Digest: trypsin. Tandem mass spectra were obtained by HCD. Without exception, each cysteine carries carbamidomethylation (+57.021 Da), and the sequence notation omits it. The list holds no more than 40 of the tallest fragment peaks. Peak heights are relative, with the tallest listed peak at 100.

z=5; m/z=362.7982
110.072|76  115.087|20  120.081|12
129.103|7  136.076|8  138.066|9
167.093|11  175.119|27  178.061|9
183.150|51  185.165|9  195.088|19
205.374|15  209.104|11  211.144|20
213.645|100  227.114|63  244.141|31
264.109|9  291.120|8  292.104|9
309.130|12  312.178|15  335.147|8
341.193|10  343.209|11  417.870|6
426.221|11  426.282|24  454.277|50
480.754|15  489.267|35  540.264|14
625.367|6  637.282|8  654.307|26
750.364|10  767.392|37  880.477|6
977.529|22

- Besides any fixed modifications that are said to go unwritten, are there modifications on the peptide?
  No, there is none to report.

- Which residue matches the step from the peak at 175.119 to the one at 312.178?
  The gap is 137.059, which matches histidine (H), residue mass 137.059.

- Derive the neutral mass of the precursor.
  1808.955 Da = 5 × (m/z − 1.00728).

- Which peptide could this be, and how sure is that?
  SRPLANGHPILNNNHR, probability 0.99

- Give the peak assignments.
  175.119: y1; 312.178: y2; 426.221: y3; 540.264: y4; 654.307: y5; 767.392: y6; 880.477: y7; 977.529: y8; 489.267: y8^2; 244.141: b2; 341.193: b3; 454.277: b4; 637.282: y5-NH3; 750.364: y6-NH3; 480.754: y8-NH3^2; 227.114: b2-NH3; 426.282: a4; 167.093: GH-CO internal; 183.150: PL-CO internal; 195.088: GH internal; 211.144: PL internal; 309.130: NGH internal; 110.072: H immonium

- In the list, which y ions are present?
  y1, y2, y3, y4, y5, y6, y7 and y8.

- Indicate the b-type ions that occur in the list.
  b2, b3 and b4.

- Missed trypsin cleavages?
  It has none.